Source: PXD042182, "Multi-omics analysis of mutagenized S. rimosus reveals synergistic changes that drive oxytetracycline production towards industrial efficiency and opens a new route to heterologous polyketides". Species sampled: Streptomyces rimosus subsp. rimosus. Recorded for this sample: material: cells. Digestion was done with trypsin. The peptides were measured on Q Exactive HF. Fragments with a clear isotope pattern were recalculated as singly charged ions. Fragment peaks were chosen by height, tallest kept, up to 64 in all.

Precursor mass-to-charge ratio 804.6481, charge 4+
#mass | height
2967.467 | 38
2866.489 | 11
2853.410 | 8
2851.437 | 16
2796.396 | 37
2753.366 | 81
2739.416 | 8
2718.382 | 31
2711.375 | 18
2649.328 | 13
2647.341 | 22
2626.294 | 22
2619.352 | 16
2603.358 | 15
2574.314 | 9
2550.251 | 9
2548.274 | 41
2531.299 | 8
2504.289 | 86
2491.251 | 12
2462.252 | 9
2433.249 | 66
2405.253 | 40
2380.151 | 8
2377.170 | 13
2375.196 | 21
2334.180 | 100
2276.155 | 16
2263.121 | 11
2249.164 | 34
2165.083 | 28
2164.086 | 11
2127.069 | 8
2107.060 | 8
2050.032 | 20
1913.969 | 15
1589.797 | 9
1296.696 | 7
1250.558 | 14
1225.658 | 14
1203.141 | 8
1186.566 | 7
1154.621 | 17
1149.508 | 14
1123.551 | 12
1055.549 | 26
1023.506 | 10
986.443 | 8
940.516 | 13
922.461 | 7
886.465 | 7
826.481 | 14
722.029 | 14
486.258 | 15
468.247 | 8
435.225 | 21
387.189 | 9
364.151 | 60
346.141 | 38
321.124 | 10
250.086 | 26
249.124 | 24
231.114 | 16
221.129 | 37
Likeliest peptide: FTDVPARPVGEAGTYLDRPGFQHGGIGVAAC(+57.02)
Probability correct: 90%
Lower-ranked matches: none
Formula: C142H215N41O43S
Theoretical neutral mass: 3214.5618 Da
Precursor error: +0.5 ppm
Share of listed intensity explained: 32%
Cleavages seen: 9 of 30
Species: Streptomyces rimosus
Specificity: one end was not made by the enzyme
Order taken from the database: P5-Q22, H23-G25, I26-G27, A30-C31
Fragment matches:
mz,ion
221.13,a2
231.11,b2-H2O
249.12,b2
250.09,y2
321.12,y3
346.14,b3-H2O
364.15,b3
435.23,internal-GTYL
1023.51,y30+++
2375.20,b22
2626.29,b25
2753.37,y27
2796.40,b27
2967.47,y29